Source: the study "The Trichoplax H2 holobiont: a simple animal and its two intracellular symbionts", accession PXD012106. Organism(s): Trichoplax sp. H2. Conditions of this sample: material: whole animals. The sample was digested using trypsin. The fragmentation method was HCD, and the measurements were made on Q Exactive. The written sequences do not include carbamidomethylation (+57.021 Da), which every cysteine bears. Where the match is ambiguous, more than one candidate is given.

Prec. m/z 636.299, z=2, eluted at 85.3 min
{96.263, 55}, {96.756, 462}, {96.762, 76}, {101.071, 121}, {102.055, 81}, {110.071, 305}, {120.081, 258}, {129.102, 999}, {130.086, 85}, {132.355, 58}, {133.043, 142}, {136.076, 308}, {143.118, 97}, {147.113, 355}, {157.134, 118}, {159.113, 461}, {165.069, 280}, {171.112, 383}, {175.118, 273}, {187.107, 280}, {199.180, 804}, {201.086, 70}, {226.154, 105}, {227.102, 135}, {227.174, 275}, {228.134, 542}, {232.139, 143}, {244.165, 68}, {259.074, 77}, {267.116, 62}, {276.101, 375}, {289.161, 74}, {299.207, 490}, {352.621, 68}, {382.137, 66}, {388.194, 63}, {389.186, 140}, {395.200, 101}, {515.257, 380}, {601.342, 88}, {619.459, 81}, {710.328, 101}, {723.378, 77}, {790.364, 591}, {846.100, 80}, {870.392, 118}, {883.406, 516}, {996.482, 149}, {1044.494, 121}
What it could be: {"M(+15.99)QICTQVYGR": "99%"}
Theoretical neutral mass: 1270.5798 Da
Explained intensity: 22%
Bonds covered: 6 of 9
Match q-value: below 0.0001
Source protein: Proteasome subunit alpha type (TRIADDRAFT_33023, B3SC20)
Order not shown by the fragments: M1-Q2, T5-V7
Assignments:
Q immonium	101.071
C(cam) immonium	133.043
Y immonium	136.076
y1	175.118
y2	232.139
b2-NH3	259.074
b2	276.101
b3	389.186
y3	395.200
y6	723.378
y7	883.406
y8	996.482